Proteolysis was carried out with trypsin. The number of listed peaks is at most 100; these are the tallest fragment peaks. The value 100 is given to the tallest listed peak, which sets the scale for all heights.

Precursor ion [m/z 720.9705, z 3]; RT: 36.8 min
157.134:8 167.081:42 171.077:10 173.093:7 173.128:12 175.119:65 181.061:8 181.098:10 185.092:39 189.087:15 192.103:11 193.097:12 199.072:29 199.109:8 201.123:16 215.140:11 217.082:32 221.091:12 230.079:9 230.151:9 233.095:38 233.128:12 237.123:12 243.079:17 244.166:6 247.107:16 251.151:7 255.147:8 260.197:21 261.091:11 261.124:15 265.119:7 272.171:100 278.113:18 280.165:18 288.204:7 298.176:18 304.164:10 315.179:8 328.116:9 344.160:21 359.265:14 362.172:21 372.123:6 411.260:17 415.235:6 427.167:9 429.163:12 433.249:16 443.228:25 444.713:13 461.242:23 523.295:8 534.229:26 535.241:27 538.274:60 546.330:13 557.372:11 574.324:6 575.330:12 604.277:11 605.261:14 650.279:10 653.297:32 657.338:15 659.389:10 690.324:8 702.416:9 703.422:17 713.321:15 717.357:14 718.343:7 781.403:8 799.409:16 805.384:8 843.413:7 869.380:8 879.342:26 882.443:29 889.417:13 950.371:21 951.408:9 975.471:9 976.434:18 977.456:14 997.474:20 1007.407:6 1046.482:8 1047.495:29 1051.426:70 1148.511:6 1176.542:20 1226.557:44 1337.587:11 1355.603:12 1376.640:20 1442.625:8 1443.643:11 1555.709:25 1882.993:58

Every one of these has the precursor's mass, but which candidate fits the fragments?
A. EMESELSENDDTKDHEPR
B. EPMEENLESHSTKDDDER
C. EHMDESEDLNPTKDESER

Choice A (EMESELSENDDTKDHEPR). Count the b and y ions that match: 12 for A, 2 for B and 2 for C.

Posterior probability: 0.99
Peak assignments:
m/z 175.119: y1
m/z 192.103: y3-H2O++
m/z 233.095: a2
m/z 243.079: b2-H2O
m/z 255.147: y2-NH3
m/z 261.091: b2
m/z 261.124: y4-NH3++
m/z 272.171: y2
m/z 372.123: b3-H2O
m/z 538.274: y4
m/z 605.261: y10-NH3++
m/z 653.297: y5
m/z 781.403: y6
m/z 882.443: y7
m/z 997.474: y8
m/z 1007.407: y17-H2O++
m/z 1226.557: y10
m/z 1337.587: y11-H2O
m/z 1355.603: y11
m/z 1442.625: y12
m/z 1555.709: y13